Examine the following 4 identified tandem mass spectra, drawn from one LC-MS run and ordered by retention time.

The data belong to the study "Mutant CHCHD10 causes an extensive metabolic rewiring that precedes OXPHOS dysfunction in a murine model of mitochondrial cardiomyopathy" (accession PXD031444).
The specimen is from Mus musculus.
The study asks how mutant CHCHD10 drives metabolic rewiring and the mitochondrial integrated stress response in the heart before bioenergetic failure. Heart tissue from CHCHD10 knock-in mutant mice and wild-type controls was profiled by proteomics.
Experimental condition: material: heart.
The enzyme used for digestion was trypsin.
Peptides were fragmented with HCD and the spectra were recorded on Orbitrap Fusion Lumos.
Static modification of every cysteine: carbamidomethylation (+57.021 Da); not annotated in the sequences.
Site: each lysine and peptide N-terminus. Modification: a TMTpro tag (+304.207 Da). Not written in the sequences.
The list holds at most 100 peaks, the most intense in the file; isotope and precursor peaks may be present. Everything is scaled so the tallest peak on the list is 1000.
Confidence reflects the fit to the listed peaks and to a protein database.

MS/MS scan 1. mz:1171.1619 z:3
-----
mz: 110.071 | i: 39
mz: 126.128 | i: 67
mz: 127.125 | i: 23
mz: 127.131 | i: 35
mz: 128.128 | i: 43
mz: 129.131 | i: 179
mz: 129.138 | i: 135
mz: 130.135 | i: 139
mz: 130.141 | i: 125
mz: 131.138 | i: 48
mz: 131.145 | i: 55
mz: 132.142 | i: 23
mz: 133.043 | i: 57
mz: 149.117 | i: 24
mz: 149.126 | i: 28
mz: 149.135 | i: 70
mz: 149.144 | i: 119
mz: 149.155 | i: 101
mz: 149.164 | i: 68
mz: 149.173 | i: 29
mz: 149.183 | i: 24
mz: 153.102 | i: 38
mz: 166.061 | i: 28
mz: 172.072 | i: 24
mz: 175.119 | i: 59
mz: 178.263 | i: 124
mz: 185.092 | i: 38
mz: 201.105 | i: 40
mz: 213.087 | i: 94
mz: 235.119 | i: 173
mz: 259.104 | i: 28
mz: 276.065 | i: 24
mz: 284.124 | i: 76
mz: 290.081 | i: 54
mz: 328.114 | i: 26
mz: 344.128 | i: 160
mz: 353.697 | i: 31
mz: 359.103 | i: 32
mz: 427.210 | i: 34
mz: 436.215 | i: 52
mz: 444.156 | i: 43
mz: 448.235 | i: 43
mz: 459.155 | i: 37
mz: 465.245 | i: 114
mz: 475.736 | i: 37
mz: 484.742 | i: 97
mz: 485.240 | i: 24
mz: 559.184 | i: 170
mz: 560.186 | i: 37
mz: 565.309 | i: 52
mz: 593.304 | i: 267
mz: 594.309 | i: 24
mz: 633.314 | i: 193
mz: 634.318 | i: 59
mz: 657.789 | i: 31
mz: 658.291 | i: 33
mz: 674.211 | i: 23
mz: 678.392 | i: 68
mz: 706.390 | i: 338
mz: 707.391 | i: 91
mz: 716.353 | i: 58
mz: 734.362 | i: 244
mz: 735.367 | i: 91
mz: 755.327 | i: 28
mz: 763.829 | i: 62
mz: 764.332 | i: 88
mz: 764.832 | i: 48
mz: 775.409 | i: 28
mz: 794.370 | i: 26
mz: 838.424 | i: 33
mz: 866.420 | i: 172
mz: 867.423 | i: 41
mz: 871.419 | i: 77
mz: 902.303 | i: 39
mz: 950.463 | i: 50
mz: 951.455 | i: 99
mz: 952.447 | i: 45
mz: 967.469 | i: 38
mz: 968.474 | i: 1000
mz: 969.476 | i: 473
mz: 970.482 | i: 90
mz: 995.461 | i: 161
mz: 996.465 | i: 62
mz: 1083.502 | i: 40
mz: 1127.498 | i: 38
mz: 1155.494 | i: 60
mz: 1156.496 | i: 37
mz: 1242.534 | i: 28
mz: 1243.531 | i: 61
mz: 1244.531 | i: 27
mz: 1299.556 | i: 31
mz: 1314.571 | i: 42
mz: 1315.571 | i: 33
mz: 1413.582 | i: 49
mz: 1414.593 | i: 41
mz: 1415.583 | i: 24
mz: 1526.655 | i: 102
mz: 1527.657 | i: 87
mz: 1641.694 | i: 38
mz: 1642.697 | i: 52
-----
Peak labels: {"110.071": "Imm-H", "126.128": "reporter ion", "127.125": "reporter ion", "127.131": "reporter ion", "128.128": "reporter ion", "129.131": "reporter ion", "129.138": "reporter ion", "130.135": "reporter ion", "130.141": "reporter ion", "131.138": "reporter ion", "131.145": "reporter ion", "132.142": "reporter ion", "133.043": "Imm-C(cam)", "172.072": "int(GN)", "175.119": "y1", "185.092": "int(DP-CO)", "213.087": "int(DP)", "235.119": "int(PH)", "259.104": "int(SGN)", "276.065": "int(CD)", "284.124": "int(PDA)", "290.081": "int(CE)", "328.114": "int(DPD)", "344.128": "int(DPM)", "427.210": "y7-H2O++", "436.215": "y7++", "444.156": "int(PDAC)", "448.235": "y3", "459.155": "int(DPMD)", "465.245": "b1", "475.736": "y8-H2O++", "484.742": "y8++", "485.240": "y8++ isotope", "559.184": "int(PDACD)", "560.186": "int(PDACD) isotope", "565.309": "a2", "593.304": "b2", "594.309": "b2 isotope", "633.314": "y5", "634.318": "y5 isotope", "657.789": "y11++", "658.291": "y11++ isotope", "678.392": "a3", "706.390": "b3", "707.391": "b3 isotope", "716.353": "y6-H2O", "734.362": "y6", "735.367": "y6 isotope", "763.829": "y13++", "764.332": "y13++ isotope", "764.832": "y13++ 2nd isotope", "838.424": "a4", "866.420": "b4", "867.423": "b4 isotope", "871.419": "y7", "950.463": "y8-H2O", "951.455": "y8-NH3", "967.469": "a5", "968.474": "y8", "969.476": "y8 isotope", "970.482": "y8 2nd isotope", "995.461": "b5", "996.465": "b5 isotope", "1083.502": "y9", "1127.498": "a6", "1155.494": "b6", "1156.496": "b6 isotope", "1242.534": "b7", "1243.531": "y10", "1244.531": "y10 isotope", "1299.556": "b8", "1314.571": "y11", "1315.571": "y11 isotope", "1413.582": "b9", "1414.593": "b9 isotope", "1641.694": "b11", "1642.697": "b11 isotope"}
Sequence: CQLCECSGNIDPMDPDACDPHTGQCLR at M+1, 95%
Molecular formula: C132[13C]7H221N41[15N]2O51S6; Monoisotopic mass: 3509.4521 Da; Source protein: Laminin subunit beta-2 (Lamb2, Q61292)

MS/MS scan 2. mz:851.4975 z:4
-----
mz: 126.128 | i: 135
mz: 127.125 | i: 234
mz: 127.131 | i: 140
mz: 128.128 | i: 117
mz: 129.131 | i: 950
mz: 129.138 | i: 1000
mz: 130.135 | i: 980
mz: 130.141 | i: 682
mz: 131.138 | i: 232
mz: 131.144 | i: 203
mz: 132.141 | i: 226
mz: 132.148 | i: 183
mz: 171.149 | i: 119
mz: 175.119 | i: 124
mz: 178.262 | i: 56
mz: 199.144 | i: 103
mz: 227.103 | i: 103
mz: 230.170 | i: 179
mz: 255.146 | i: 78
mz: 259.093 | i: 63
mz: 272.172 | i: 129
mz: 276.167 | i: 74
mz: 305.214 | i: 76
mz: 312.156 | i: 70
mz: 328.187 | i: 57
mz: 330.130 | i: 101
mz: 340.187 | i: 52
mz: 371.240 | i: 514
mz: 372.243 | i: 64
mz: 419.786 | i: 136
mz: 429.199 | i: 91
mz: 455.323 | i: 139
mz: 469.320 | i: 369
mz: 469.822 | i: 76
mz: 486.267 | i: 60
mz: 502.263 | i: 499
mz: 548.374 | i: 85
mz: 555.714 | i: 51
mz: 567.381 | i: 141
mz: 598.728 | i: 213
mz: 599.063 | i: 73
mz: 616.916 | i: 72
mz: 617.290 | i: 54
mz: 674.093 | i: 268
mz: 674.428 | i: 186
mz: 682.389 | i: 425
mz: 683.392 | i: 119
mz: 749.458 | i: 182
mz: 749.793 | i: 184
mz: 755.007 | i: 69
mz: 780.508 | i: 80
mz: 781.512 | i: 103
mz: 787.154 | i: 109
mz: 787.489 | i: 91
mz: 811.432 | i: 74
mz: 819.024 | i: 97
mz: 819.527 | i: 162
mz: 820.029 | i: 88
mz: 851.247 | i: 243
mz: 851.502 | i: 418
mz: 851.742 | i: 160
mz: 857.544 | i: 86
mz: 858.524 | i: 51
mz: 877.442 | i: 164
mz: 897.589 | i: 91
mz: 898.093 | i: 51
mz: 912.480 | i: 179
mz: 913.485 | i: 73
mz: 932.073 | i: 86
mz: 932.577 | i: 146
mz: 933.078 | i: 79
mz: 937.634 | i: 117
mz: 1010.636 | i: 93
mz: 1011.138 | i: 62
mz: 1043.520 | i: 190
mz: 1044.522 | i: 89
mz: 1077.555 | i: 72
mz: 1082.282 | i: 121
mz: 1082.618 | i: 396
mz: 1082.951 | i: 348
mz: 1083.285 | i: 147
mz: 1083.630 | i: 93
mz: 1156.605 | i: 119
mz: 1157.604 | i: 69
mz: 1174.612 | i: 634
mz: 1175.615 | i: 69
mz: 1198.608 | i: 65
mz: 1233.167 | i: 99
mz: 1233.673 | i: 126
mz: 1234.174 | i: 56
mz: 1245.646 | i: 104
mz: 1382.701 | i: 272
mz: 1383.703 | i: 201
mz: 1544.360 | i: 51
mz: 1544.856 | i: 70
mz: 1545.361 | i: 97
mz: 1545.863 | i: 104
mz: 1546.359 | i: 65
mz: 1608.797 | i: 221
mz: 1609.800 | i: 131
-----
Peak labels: {"126.128": "reporter ion", "127.125": "reporter ion", "127.131": "reporter ion", "128.128": "reporter ion", "129.131": "reporter ion", "129.138": "reporter ion", "130.135": "reporter ion", "130.141": "reporter ion", "131.138": "reporter ion", "131.144": "reporter ion", "132.141": "reporter ion", "132.148": "reporter ion", "171.149": "int(VV-CO)", "175.119": "y1", "199.144": "int(VV)", "227.103": "int(EP)", "255.146": "y2-NH3", "272.172": "y2", "305.214": "cleaved tag", "312.156": "int(PVD)", "340.187": "int(PEI)", "371.240": "y3", "372.243": "y3 isotope", "419.786": "b2++", "469.320": "b3++", "469.822": "b3++ isotope", "486.267": "y4", "555.714": "b7+++", "567.381": "b5++", "598.728": "b8+++", "599.063": "b8+++ isotope", "616.916": "b6++", "674.093": "b10+++", "674.428": "b10+++ isotope", "682.389": "y6", "683.392": "y6 isotope", "749.458": "b12+++", "749.793": "b12+++ isotope", "787.154": "b13+++", "787.489": "b13+++ isotope", "811.432": "y7", "851.247": "parent++++", "851.502": "parent++++ isotope", "857.544": "int(PVVKE)", "897.589": "b8++", "898.093": "b8++ isotope", "912.480": "y8", "913.485": "y8 isotope", "937.634": "b3", "1010.636": "b10++", "1011.138": "b10++ isotope", "1043.520": "y9", "1044.522": "y9 isotope", "1156.605": "y10", "1157.604": "y10 isotope", "1233.167": "y19++", "1233.673": "y19++ isotope", "1234.174": "y19++ 2nd isotope", "1382.701": "y12", "1383.703": "y12 isotope", "1608.797": "y14", "1609.800": "y14 isotope"}
Sequence: TKVPVVKEPEPEIMTEPVDVPR at M+1, 99%
Molecular formula: C135[13C]21H260N30[15N]6O44S; Monoisotopic mass: 3400.9461 Da; Source protein: Ankyrin repeat domain-containing protein 1 (Ankrd1, Q9CR42)

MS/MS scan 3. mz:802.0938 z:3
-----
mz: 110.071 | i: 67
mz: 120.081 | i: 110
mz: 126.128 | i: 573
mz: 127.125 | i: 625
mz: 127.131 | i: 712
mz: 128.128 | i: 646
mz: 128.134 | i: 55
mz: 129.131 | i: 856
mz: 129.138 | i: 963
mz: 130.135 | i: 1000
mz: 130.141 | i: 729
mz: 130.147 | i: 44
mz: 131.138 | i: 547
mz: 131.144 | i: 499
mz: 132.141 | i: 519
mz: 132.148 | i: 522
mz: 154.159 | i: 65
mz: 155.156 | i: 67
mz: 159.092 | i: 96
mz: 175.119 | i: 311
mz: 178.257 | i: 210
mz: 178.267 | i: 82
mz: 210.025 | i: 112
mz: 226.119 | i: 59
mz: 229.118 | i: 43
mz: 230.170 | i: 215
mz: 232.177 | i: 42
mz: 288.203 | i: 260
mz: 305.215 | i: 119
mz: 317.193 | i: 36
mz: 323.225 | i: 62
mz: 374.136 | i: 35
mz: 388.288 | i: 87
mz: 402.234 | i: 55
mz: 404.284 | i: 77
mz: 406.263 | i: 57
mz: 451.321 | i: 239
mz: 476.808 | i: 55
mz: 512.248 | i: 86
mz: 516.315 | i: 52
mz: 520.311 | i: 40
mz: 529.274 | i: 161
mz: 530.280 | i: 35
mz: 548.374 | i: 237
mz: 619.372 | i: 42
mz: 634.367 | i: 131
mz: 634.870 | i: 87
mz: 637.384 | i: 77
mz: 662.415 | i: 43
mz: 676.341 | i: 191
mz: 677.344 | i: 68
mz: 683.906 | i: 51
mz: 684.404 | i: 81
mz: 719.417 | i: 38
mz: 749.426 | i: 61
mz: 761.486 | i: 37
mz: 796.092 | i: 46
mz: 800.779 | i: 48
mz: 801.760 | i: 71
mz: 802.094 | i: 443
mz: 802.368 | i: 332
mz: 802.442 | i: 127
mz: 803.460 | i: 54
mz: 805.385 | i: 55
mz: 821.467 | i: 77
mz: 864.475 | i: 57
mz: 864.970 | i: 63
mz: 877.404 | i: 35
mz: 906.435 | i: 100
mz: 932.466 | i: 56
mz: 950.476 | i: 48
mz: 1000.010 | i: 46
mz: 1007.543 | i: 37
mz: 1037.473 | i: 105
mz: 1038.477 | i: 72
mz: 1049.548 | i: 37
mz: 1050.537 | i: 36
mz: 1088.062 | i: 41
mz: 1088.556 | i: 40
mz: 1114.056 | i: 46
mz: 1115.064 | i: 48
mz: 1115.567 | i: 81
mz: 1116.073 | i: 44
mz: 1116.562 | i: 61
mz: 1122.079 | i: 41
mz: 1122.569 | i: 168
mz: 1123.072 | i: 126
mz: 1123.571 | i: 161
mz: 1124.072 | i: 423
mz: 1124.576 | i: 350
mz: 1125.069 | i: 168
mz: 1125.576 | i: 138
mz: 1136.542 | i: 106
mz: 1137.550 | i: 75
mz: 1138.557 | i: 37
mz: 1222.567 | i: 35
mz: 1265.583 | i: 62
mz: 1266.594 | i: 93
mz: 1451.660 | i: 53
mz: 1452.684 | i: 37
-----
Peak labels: {"120.081": "Imm-F", "126.128": "reporter ion", "127.125": "reporter ion", "127.131": "reporter ion", "128.128": "reporter ion", "128.134": "reporter ion", "129.131": "reporter ion", "129.138": "reporter ion", "130.135": "reporter ion", "130.141": "reporter ion", "130.147": "reporter ion", "131.138": "reporter ion", "131.144": "reporter ion", "132.141": "reporter ion", "132.148": "reporter ion", "159.092": "Imm-W", "175.119": "y1", "305.215": "cleaved tag", "406.263": "b1", "476.808": "b3++", "512.248": "y4-NH3", "520.311": "b2", "529.274": "y4", "530.280": "y4 isotope", "634.367": "b5++", "634.870": "b5++ isotope", "676.341": "y5", "677.344": "y5 isotope", "683.906": "b6++", "684.404": "b6++ isotope", "749.426": "b7++", "796.092": "parent-NH3+++", "801.760": "parent+++", "802.094": "parent+++ isotope", "805.385": "y6", "864.475": "b9++", "864.970": "b9++ isotope", "906.435": "y7", "1037.473": "y8", "1038.477": "y8 isotope", "1115.064": "b13++", "1115.567": "b13++ isotope", "1116.073": "b13++ 2nd isotope", "1136.542": "y9", "1137.550": "y9 isotope", "1138.557": "y9 2nd isotope", "1265.583": "y10", "1266.594": "y10 isotope", "1451.660": "y11"}
Sequence: TNKWEVMTEFPQER at M+1, 99%
Molecular formula: C95[13C]14H169N23[15N]4O31S; Monoisotopic mass: 2402.2550 Da; Source protein: Kelch-like protein 41 (Klhl41, A2AUC9)

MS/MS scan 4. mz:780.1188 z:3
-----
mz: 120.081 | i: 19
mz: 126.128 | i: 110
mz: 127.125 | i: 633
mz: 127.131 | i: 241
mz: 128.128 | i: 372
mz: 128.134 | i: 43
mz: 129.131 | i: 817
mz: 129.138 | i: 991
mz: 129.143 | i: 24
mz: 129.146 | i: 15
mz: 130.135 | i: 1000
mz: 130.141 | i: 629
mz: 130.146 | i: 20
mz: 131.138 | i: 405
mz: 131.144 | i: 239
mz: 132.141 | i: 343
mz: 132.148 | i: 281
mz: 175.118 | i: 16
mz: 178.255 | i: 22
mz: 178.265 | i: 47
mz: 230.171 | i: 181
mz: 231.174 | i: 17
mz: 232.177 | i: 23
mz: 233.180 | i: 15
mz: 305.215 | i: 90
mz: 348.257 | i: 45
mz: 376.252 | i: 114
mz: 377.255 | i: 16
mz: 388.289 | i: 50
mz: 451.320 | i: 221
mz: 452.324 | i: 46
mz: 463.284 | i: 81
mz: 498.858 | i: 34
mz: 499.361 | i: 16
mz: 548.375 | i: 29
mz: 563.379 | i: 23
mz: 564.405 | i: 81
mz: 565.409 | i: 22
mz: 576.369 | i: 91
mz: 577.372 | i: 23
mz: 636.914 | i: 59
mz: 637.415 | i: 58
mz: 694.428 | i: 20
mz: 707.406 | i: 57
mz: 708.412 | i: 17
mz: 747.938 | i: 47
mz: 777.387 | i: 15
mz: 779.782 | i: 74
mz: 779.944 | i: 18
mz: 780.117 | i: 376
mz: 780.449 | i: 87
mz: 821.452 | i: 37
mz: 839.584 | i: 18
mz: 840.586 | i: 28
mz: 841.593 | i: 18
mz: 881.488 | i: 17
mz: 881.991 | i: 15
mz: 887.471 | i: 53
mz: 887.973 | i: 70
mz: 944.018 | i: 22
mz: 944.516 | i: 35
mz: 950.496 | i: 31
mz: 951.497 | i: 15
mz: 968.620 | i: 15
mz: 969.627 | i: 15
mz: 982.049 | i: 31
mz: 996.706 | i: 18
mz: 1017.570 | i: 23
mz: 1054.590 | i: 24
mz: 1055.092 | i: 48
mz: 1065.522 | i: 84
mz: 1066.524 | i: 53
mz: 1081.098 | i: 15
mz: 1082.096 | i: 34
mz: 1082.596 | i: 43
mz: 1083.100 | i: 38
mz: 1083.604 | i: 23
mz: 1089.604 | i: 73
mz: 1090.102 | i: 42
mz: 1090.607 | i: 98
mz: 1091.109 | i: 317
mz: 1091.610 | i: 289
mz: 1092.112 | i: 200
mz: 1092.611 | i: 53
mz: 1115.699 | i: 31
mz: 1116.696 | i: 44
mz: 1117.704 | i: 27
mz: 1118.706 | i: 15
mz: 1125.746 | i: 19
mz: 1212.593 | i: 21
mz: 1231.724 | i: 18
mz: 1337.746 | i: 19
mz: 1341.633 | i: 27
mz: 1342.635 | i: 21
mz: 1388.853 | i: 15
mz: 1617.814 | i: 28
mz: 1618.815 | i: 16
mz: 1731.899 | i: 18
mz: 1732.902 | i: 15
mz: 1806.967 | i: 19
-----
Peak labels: {"120.081": "Imm-F", "126.128": "reporter ion", "127.125": "reporter ion", "127.131": "reporter ion", "128.128": "reporter ion", "128.134": "reporter ion", "129.131": "reporter ion", "129.138": "reporter ion", "129.143": "reporter ion", "130.135": "reporter ion", "130.141": "reporter ion", "130.146": "reporter ion", "131.138": "reporter ion", "131.144": "reporter ion", "132.141": "reporter ion", "132.148": "reporter ion", "305.215": "cleaved tag", "348.257": "a1", "376.252": "b1", "377.255": "b1 isotope", "451.320": "y1", "452.324": "y1 isotope", "463.284": "b2", "498.858": "y3++", "499.361": "y3++ isotope", "548.375": "a3", "563.379": "y4++", "564.405": "y2", "565.409": "y2 isotope", "576.369": "b3", "577.372": "b3 isotope", "636.914": "y5++", "637.415": "y5++ isotope", "694.428": "y6++", "707.406": "b4", "708.412": "b4 isotope", "779.782": "parent+++", "780.117": "parent+++ isotope", "780.449": "parent+++ 2nd isotope", "821.452": "b5", "881.488": "y9++", "881.991": "y9++ isotope", "887.471": "b10++", "887.973": "b10++ isotope", "944.018": "b11++", "944.516": "b11++ isotope", "950.496": "b6", "951.497": "b6 isotope", "996.706": "y3", "1065.522": "b7", "1066.524": "b7 isotope", "1125.746": "y4", "1212.593": "b8", "1341.633": "b9", "1342.635": "b9 isotope"}
Sequence: ASLMNEDFEKIK at M+1, 99%
Molecular formula: C86[13C]21H176N18[15N]6O30S; Monoisotopic mass: 2336.3232 Da; Source protein: Protein kinase C and casein kinase substrate in neurons protein 2 (Pacsin2, Q9WVE8)